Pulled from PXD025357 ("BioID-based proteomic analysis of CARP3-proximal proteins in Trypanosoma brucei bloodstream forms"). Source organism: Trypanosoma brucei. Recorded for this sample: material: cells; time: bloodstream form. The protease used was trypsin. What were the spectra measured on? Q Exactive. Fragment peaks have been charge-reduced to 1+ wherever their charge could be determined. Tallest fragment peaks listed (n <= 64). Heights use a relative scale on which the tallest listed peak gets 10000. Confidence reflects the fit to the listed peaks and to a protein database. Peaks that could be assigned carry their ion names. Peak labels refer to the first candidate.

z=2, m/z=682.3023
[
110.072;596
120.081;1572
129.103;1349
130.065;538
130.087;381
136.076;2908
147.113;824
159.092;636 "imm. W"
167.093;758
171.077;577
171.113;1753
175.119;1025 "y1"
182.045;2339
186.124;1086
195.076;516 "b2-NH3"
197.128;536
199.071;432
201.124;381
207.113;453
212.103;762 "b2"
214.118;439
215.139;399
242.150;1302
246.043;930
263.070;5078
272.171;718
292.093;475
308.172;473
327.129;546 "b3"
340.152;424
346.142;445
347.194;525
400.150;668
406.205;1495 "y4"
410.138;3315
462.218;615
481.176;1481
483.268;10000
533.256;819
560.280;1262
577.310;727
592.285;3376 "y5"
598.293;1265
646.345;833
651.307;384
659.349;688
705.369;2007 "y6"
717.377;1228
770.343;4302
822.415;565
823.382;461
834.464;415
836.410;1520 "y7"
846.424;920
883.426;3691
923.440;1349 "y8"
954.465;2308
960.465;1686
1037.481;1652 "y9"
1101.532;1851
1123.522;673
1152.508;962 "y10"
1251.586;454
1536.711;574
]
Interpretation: NPDNSMIWSSGR [probable, 90%]
Chemical formula: C56H86N18O20S; Calculated mass: 1362.5986 Da; Error: -6.3 ppm; Bond coverage: 8 of 11; From protein: Cytosolic coat protein, putative (Tb11.01.6880, Q381R2); Species: Trypanosoma brucei; Order not shown by the fragments: N1-P2, S9-G11
Likely interfering peptide: DM[Oxidation]FALGDDPNPR, charge 2, m/z 682.30; its peaks: 263.070: b2 | 272.171: y2 | 410.138: b3 | 481.176: b4 | 483.268: y4 | 598.293: y5 | 770.343: y7 | 883.426: y8 | 954.465: y9 | 1101.532: y10